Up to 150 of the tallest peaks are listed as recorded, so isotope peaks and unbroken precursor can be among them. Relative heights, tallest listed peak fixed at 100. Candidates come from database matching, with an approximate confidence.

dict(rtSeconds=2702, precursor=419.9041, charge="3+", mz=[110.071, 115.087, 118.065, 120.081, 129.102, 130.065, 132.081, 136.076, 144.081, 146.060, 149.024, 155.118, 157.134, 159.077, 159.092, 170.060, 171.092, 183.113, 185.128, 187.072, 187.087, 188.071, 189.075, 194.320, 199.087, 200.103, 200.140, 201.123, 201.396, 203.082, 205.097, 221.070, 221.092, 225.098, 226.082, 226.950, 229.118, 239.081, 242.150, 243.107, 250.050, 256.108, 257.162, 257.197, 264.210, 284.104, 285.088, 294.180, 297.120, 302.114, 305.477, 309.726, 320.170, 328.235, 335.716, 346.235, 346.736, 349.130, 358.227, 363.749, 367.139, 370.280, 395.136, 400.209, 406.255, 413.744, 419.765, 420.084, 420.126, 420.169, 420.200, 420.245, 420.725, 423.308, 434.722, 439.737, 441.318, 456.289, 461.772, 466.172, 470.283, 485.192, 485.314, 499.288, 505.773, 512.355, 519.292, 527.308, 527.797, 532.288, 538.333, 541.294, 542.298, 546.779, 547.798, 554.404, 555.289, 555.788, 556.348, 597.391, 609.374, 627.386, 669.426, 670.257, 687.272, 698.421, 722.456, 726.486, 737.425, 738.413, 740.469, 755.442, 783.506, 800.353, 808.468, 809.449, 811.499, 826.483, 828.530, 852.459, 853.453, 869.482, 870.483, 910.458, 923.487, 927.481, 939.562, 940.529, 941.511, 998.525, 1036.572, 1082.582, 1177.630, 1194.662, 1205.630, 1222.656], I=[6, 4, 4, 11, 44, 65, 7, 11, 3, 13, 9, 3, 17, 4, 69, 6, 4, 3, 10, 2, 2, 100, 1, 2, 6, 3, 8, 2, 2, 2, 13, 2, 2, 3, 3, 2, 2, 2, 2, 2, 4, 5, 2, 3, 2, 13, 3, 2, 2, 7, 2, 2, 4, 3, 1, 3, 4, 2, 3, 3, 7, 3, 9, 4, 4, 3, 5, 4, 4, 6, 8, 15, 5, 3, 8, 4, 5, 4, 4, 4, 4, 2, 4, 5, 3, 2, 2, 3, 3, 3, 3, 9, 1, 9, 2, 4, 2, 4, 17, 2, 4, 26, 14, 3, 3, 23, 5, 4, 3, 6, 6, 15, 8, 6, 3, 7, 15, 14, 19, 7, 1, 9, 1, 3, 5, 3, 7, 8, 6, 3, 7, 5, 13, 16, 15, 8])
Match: IAKKIDAAQNW [very strong, 99%]
Theoretical neutral mass: 1256.6877 Da; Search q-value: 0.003; Protein: Vinculin (VCL, P18206); Position in protein: 384-394; Taxon: Homo sapiens; Precursor neutral mass: 1256.690 Da
Annotated peaks: 157.134 a2 | 159.092 imm W | 185.128 b2 | 187.087 y1-H2O | 205.097 y1 | 302.114 y2-NH3 | 328.235 AKK internal | 370.280 KKI internal | 406.255 b8 2+ | 423.308 b4-H2O | 441.318 b4 | 461.772 b9-NH3 2+ | 470.283 b9 2+ | 527.308 b10 2+ | 554.404 b5 | 669.426 b6 | 687.272 y6-NH3 | 722.456 b7-H2O | 740.469 b7 | 783.506 a8 | 800.353 y7-NH3 | 811.499 b8 | 927.481 y8-H2O | 939.562 b9 | 1036.572 b10-NH3

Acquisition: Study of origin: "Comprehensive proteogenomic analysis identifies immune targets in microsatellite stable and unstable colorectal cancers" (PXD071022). Taxonomy: Homo sapiens. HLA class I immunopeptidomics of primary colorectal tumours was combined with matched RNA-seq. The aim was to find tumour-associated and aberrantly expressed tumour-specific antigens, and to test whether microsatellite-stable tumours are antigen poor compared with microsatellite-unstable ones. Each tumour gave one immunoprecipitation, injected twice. Experimental condition: material: primary tumor tissue (colon); clinical group: colorectal adenocarcinoma; extract: HLA class I peptides (W6/32 immunoprecipitation). Protease: none. Acquired on Orbitrap Ascend.